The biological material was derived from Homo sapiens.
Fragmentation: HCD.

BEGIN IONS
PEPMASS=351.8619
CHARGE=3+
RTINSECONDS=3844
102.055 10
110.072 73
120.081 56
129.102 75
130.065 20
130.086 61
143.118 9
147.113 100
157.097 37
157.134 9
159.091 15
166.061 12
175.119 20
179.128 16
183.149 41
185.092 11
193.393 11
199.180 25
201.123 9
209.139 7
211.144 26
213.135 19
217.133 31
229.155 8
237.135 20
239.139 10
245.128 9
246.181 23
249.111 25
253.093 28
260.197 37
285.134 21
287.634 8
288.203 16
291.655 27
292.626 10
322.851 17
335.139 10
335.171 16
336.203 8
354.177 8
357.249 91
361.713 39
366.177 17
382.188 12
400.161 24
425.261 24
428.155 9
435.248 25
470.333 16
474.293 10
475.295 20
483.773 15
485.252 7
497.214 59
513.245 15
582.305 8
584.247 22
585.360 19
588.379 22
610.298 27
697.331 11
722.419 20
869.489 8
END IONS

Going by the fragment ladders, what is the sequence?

The precursor m/z of 351.8619 at charge 3+ translates to a neutral mass of 1052.564 Da.

Starting from water plus a proton (19.018), the y series reads from the C-terminus:
y1 147.113: +128.095 = K
y2 260.197: +113.084 = L/I
y3 357.249: +97.052 = P
y4 470.333: +113.084 = L/I
y5 585.360: +115.027 = D
y6 722.419: +137.059 = H
y7 869.489: +147.070 = F
Whole peptide (MH+) minus the last y ion: 184.08 = possibly P + S

b fragments, read from the N-terminus, starting with one proton (1.007):
b2 185.092: +184.085 = possibly P + S
b? 584.247: +399.155 = a gap (residues unknown)
b? 697.331: +113.084 = L/I
Taking water and the last b ion from MH+ leaves 338.23 = a gap (residues unknown)

Sequence with mass gaps: (184.085 Da)FHDLPLK. Read L as L or I.

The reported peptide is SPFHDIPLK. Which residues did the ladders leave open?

The gap of 184.085 is SP, calculated 184.085.
Its calculated mass is 1052.565 Da, and the precursor gives 1052.564.

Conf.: 0.99
Peak assignments: 147.11 y1 | 260.20 y2 | 357.25 y3 | 179.13 y3²⁺ | 470.33 y4 | 585.36 y5 | 722.42 y6 | 361.71 y6²⁺ | 869.49 y7 | 435.25 y7²⁺ | 483.77 y8²⁺ | 322.85 y8³⁺ | 185.09 b2 | 584.25 b5 | 292.63 b5²⁺ | 697.33 b6 | 129.10 y1-H2O | 130.09 y1-NH3 | 157.10 a2 | 183.15 int(IP-CO) | 211.14 int(IP) | 217.13 int(PF-CO) | 245.13 int(PF) | 253.09 int(HD) | 285.13 int(FH) | 366.18 int(HDI) | 382.19 int(PFH) | 400.16 int(FHD) | 497.21 int(PFHD) | 513.25 int(FHDI) | 610.30 int(PFHDI) | 110.07 Imm-H | 120.08 Imm-F